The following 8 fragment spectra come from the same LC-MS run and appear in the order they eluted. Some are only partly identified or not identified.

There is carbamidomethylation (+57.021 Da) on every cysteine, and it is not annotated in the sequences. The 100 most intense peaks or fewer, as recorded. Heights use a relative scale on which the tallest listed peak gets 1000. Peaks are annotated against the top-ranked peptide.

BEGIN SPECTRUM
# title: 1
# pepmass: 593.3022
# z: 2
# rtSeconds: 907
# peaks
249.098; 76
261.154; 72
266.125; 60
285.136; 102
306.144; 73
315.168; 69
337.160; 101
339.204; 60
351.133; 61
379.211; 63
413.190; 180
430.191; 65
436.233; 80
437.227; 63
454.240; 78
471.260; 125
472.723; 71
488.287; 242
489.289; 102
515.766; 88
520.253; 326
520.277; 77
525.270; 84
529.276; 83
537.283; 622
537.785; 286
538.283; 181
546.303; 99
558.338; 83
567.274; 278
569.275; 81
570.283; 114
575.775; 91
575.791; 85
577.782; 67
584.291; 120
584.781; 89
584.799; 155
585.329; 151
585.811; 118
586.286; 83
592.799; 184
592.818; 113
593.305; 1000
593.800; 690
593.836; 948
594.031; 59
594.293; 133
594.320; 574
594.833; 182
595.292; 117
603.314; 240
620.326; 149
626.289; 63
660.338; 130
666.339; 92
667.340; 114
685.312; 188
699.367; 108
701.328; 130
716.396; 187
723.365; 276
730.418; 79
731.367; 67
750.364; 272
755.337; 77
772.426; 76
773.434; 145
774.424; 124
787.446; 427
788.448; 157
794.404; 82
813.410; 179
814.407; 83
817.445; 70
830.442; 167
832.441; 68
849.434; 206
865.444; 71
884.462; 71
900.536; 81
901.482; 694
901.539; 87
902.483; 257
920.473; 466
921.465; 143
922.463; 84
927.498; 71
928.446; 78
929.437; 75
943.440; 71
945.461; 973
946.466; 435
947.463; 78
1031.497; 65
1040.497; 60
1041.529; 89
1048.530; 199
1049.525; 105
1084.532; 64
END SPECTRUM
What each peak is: {"520.253": "y5", "750.364": "y7", "849.434": "y8", "920.473": "y9", "1048.530": "y10", "266.125": "b2", "337.160": "b3", "436.233": "b4", "567.274": "b5", "666.339": "b6", "723.365": "b7", "315.168": "y3-NH3", "1031.497": "y10-NH3", "249.098": "b2-NH3", "584.291": "p-H2O^2", "584.781": "p-NH3^2", "1049.525": "y10 M+1"}
Peptide: HQAVMVGMGQK (0.99)

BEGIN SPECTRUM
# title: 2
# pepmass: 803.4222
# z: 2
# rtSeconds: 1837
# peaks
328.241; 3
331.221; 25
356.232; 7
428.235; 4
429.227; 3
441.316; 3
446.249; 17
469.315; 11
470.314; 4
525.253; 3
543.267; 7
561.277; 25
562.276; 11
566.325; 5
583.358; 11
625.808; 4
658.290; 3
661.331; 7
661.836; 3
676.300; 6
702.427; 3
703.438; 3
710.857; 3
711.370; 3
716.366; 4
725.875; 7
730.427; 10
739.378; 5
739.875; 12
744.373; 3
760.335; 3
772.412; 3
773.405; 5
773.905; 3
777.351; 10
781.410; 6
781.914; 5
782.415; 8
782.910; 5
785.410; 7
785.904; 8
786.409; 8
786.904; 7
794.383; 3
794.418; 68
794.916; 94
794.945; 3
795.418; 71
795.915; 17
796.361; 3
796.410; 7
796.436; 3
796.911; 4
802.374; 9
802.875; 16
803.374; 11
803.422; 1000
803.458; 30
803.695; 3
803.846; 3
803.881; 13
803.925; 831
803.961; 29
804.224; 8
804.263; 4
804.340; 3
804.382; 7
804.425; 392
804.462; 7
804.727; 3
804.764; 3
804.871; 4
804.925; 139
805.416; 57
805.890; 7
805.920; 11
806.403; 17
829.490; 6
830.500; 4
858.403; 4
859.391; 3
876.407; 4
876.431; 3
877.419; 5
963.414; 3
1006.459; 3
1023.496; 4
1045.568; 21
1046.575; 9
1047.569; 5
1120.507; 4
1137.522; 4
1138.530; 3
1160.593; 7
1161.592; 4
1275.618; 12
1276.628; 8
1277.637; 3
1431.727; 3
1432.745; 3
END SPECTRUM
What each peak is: {"331.221": "y2", "446.249": "y3", "561.277": "y4", "676.300": "y5", "777.351": "y6", "876.407": "y7", "1023.496": "y8", "1137.522": "y9", "625.808": "y10^2", "661.331": "y11^2", "710.857": "y12^2", "739.378": "y13^2", "356.232": "b4", "469.315": "b5", "583.358": "b6", "730.427": "b7", "829.490": "b8", "1045.568": "b10", "1160.593": "b11", "1275.618": "b12", "1431.727": "b13", "716.366": "b13^2", "428.235": "y3-H2O", "429.227": "y3-NH3", "543.267": "y4-H2O", "658.290": "y5-H2O", "760.335": "y6-NH3", "858.403": "y7-H2O", "859.391": "y7-NH3", "1006.459": "y8-NH3", "1120.507": "y9-NH3", "566.325": "b6-NH3", "702.427": "a7", "794.418": "p-H2O^2", "794.916": "p-NH3^2", "803.422": "p^2", "562.276": "y4 M+1", "661.836": "y11^2 M+1", "795.418": "p-NH3^2 M+1", "795.915": "p-NH3^2 M+2", "796.410": "p-NH3^2 M+3", "830.500": "b8 M+1", "1046.575": "b10 M+1", "1138.530": "y9 M+1", "1161.592": "b11 M+1", "1276.628": "b12 M+1", "1277.637": "b12 M+2"}
Peptide: KGVAINFVTDDDRR (0.99)

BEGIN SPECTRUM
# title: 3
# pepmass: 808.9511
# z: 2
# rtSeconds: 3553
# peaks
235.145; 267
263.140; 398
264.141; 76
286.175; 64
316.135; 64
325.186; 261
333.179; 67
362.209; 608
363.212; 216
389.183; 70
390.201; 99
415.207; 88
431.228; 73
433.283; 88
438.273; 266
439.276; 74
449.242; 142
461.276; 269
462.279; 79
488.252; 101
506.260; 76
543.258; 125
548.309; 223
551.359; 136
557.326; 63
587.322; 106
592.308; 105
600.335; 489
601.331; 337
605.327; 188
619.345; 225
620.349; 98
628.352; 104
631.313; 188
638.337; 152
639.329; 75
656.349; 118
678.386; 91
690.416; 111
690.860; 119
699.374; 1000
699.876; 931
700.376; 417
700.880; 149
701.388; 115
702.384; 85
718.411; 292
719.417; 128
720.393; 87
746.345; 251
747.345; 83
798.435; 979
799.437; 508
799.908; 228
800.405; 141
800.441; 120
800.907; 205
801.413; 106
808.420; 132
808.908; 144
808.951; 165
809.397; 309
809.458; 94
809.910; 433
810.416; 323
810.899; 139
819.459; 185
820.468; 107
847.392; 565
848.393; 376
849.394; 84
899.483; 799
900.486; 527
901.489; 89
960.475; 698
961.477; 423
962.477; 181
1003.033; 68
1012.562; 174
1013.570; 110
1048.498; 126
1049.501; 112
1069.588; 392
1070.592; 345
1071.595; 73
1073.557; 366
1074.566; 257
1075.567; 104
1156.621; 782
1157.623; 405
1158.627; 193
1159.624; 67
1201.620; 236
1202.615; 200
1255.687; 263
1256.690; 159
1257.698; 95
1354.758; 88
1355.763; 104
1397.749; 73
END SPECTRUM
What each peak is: {"333.179": "y3", "390.201": "y4", "600.335": "y6", "798.435": "y8", "899.483": "y9", "1012.562": "y10", "1069.588": "y11", "1156.621": "y12", "1255.687": "y13", "628.352": "y13^2", "1354.758": "y14", "263.140": "b2", "362.209": "b3", "461.276": "b4", "548.309": "b5", "605.327": "b6", "718.411": "b7", "819.459": "b8", "619.345": "y13-H2O^2", "587.322": "b6-H2O", "235.145": "a2", "433.283": "a4", "690.416": "a7", "808.951": "p^2", "286.175": "internal VVS", "264.141": "b2 M+1", "363.212": "b3 M+1", "462.279": "b4 M+1", "719.417": "b7 M+1", "799.437": "y8 M+1", "800.441": "y8 M+2", "809.458": "p^2 M+1", "820.468": "b8 M+1", "900.486": "y9 M+1", "901.489": "y9 M+2", "1013.570": "y10 M+1", "1070.592": "y11 M+1", "1071.595": "y11 M+2", "1157.623": "y12 M+1", "1158.627": "y12 M+2", "1159.624": "y12 M+3", "1256.690": "y13 M+1", "1257.698": "y13 M+2", "1355.763": "y14 M+1"}
Peptide: YVVVSGITPTPLGEGK (0.99)

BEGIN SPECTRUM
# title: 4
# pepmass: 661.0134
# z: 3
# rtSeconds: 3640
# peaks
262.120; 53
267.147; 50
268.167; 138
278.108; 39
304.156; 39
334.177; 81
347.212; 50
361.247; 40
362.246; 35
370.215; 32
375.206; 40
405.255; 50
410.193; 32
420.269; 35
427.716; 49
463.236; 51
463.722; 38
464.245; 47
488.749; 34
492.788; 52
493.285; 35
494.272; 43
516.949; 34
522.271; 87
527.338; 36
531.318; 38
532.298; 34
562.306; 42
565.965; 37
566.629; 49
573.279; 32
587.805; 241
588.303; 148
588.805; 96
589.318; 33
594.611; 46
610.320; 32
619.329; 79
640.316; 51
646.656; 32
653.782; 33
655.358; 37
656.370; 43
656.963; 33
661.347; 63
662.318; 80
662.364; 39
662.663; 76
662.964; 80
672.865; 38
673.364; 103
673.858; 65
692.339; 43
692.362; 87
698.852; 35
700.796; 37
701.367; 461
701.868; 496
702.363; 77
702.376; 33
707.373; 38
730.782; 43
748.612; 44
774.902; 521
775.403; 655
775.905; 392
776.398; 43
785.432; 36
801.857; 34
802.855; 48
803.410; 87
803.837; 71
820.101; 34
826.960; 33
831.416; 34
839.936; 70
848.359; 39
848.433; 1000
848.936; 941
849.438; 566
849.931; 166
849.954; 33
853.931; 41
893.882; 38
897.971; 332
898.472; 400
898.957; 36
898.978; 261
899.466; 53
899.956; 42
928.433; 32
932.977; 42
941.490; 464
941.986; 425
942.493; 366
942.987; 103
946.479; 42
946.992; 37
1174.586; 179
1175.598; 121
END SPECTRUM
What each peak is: {"361.247": "y3", "619.329": "y5", "488.749": "y8^2", "1174.586": "y10", "587.805": "y10^2", "672.865": "y12^2", "701.367": "y13^2", "774.902": "y14^2", "848.433": "y15^2", "897.971": "y16^2", "941.490": "y17^2", "692.362": "y13-H2O^2", "839.936": "y15-NH3^2", "932.977": "y17-NH3^2", "268.167": "b3-H2O", "562.306": "b5-H2O", "262.120": "internal FGG", "334.177": "internal SVF", "375.206": "internal FGGL", "588.303": "y10^2 M+1", "588.805": "y10^2 M+2", "701.868": "y13^2 M+1", "702.376": "y13^2 M+2", "775.403": "y14^2 M+1", "775.905": "y14^2 M+2", "848.936": "y15^2 M+1", "849.438": "y15^2 M+2", "898.472": "y16^2 M+1", "898.978": "y16^2 M+2", "941.986": "y17^2 M+1", "942.493": "y17^2 M+2", "942.987": "y17^2 M+3", "1175.598": "y10 M+1"}
Peptide: VSVFFGGLPTKNDEETLK (0.99)

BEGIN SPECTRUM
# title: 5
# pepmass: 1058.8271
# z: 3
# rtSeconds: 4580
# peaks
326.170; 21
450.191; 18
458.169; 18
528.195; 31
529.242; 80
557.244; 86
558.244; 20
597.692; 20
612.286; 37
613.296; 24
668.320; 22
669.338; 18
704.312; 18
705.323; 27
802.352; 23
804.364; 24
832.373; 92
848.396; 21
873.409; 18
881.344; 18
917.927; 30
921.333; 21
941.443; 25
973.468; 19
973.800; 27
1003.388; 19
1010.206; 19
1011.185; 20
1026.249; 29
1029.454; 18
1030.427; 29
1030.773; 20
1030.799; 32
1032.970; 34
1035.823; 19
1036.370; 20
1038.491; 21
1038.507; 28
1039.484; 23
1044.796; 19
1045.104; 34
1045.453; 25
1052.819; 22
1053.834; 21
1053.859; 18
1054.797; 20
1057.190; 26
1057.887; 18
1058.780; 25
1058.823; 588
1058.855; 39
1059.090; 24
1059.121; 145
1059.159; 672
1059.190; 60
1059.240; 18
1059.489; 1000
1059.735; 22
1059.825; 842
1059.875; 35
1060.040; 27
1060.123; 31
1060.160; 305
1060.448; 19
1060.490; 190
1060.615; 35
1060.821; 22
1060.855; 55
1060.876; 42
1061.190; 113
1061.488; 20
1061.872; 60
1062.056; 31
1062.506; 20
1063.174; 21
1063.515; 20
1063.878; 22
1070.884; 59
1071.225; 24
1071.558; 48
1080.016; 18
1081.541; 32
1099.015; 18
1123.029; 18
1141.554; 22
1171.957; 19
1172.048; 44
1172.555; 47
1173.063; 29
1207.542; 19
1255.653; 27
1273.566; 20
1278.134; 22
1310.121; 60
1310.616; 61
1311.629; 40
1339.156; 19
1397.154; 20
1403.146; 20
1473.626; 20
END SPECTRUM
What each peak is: {"612.286": "y10^2", "1080.016": "y19^2", "1172.048": "y21^2", "458.169": "b4", "557.244": "b5", "704.312": "b6", "832.373": "b7", "529.242": "a5", "1052.819": "p-H2O^3", "1058.823": "p^3", "558.244": "b5 M+1", "1172.555": "y21^2 M+1", "1173.063": "y21^2 M+2"}
Peptide: CPEAVFQPSFLGM(+15.99)ETAGIHETTYNSIMK (0.75); CPEAVFQPSFLGMETAGIHETTYNSIM(+15.99)K (0.15)
Localization is not certain.

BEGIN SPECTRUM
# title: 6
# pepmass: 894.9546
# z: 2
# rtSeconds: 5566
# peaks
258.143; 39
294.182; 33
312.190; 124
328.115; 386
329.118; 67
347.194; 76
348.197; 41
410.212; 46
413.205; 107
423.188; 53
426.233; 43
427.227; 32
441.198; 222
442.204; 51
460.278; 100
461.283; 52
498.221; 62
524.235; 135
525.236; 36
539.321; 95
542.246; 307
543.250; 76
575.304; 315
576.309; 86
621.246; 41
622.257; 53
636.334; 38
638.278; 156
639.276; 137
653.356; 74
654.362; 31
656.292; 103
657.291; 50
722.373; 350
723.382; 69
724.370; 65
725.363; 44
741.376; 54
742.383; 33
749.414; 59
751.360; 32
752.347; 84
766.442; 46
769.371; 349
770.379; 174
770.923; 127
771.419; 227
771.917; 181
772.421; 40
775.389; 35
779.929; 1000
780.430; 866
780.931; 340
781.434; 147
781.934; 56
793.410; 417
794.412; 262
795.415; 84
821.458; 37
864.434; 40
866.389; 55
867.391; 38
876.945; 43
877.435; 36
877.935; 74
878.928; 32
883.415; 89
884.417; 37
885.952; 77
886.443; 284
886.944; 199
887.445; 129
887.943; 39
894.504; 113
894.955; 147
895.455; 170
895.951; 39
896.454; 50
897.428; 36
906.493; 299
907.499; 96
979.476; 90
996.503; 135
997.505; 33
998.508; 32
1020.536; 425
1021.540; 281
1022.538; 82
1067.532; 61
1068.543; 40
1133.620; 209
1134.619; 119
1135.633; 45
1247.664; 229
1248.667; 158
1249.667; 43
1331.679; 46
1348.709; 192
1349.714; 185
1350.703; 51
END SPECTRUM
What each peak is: {"347.194": "y3", "460.278": "y4", "575.304": "y5", "722.373": "y6", "793.410": "y7", "906.493": "y8", "1020.536": "y9", "1133.620": "y10", "1247.664": "y11", "1348.709": "y12", "779.929": "y14^2", "328.115": "b3", "441.198": "b4", "542.246": "b5", "656.292": "b6", "769.371": "b7", "883.415": "b8", "996.503": "b9", "1067.532": "b10", "258.143": "y2-H2O", "1331.679": "y12-NH3", "770.923": "y14-H2O^2", "771.419": "y14-NH3^2", "423.188": "b4-H2O", "524.235": "b5-H2O", "638.278": "b6-H2O", "751.360": "b7-H2O", "752.347": "b7-NH3", "866.389": "b8-NH3", "979.476": "b9-NH3", "413.205": "a4", "741.376": "a7", "885.952": "p-H2O^2", "886.443": "p-NH3^2", "894.955": "p^2", "294.182": "internal PLT-H2O", "312.190": "internal PLT", "426.233": "internal PLTN", "539.321": "internal PLTNL", "329.118": "b3 M+1", "348.197": "y3 M+1", "442.204": "b4 M+1", "461.283": "y4 M+1", "525.236": "b5-H2O M+1", "543.250": "b5 M+1", "576.309": "y5 M+1", "657.291": "b6 M+1", "723.382": "y6 M+1", "742.383": "a7 M+1", "770.379": "b7 M+1", "771.917": "y14-NH3^2 M+1", "772.421": "y14-NH3^2 M+2", "780.430": "y14^2 M+1", "780.931": "y14^2 M+2", "781.434": "y14^2 M+3", "794.412": "y7 M+1", "795.415": "y7 M+2", "867.391": "b8-NH3 M+1", "884.417": "b8 M+1", "886.944": "p-NH3^2 M+1", "887.445": "p-NH3^2 M+2", "887.943": "p-NH3^2 M+3", "895.455": "p^2 M+1", "895.951": "p^2 M+2", "896.454": "p^2 M+3", "907.499": "y8 M+1", "997.505": "b9 M+1", "998.508": "b9 M+2", "1021.540": "y9 M+1", "1022.538": "y9 M+2", "1068.543": "b10 M+1", "1134.619": "y10 M+1", "1248.667": "y11 M+1", "1249.667": "y11 M+2", "1349.714": "y12 M+1"}
Peptide: DDPLTNLNLAFDIAEK (0.99)

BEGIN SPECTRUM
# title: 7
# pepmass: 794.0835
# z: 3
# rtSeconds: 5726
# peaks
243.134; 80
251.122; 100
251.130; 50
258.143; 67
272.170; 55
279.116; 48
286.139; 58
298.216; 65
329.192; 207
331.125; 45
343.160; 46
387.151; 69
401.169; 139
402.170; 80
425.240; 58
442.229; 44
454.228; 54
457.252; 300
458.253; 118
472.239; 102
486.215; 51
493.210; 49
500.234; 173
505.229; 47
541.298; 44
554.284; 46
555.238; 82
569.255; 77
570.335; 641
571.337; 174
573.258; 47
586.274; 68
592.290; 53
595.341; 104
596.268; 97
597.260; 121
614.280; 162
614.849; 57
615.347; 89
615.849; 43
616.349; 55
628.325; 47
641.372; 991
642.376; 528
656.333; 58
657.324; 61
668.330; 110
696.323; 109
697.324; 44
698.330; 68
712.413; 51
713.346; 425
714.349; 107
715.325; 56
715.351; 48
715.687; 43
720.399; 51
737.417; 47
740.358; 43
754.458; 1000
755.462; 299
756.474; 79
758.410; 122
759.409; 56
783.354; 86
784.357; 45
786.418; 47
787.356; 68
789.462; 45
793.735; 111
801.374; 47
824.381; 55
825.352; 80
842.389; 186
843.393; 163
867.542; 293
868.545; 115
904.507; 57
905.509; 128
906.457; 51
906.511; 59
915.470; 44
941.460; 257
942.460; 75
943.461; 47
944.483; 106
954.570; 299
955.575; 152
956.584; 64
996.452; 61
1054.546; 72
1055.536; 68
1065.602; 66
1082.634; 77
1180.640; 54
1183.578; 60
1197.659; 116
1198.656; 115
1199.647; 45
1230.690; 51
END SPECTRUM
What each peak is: {"272.170": "y2", "329.192": "y3", "457.252": "y4", "570.335": "y5", "641.372": "y6", "754.458": "y7", "867.542": "y8", "954.570": "y9", "1082.634": "y10", "286.139": "b3", "401.169": "b4", "500.234": "b5", "1065.602": "y10-NH3", "258.143": "a3", "472.239": "a5", "243.134": "internal IE", "343.160": "internal LDN", "442.229": "internal VLDN", "402.170": "b4 M+1", "458.253": "y4 M+1", "571.337": "y5 M+1", "642.376": "y6 M+1", "755.462": "y7 M+1", "868.545": "y8 M+1", "955.575": "y9 M+1", "956.584": "y9 M+2"}
Peptide: DGLDVDIEVLDNQSLIALQGPR (0.95)

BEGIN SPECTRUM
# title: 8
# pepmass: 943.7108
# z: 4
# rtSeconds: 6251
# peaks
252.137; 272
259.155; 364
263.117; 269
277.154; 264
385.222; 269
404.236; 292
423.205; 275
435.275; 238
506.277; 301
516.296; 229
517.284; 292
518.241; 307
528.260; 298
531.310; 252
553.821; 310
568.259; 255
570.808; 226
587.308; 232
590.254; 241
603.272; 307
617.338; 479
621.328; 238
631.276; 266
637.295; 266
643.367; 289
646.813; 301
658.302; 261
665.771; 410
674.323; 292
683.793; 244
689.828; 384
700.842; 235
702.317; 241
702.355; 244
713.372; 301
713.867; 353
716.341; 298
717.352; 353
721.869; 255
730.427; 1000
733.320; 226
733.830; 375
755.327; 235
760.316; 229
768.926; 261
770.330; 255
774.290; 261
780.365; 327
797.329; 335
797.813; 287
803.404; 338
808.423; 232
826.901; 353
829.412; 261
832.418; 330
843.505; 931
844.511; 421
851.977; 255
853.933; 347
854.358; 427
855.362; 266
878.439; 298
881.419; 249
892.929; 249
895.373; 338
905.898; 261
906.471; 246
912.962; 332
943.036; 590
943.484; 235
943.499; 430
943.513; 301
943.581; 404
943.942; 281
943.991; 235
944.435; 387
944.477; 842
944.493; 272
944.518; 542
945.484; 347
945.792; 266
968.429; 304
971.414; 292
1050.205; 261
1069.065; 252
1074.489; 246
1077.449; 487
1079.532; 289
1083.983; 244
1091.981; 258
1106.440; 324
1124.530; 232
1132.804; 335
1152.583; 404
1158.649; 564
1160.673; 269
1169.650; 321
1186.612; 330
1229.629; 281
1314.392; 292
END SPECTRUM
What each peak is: {"516.296": "y4", "617.338": "y5", "730.427": "y6", "843.505": "y7", "1158.649": "y10", "1077.449": "b8", "733.320": "b12^2", "797.813": "b13^2", "968.429": "b16^2", "385.222": "y3-NH3", "713.867": "y13-NH3^2", "895.373": "b15-H2O^2", "844.511": "y7 M+1"}
Peptide: EIYCHLTCATDTENVQFVFDAVTDVIITNNLR (0.70); EIYCHLTCATDTQNVQFVFDAVTDVIITNNLR selected as M+1 (0.20)
Different peptides fit this precursor.

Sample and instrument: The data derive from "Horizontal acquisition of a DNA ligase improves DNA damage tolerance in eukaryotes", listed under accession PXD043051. The sample was prepared from Adineta vaga. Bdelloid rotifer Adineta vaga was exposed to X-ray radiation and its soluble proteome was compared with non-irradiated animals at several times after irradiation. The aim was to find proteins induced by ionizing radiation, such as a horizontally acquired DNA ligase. Sample details: material: whole animal soluble protein extract. The enzyme used for digestion was trypsin. Spectra were acquired on timsTOF Pro.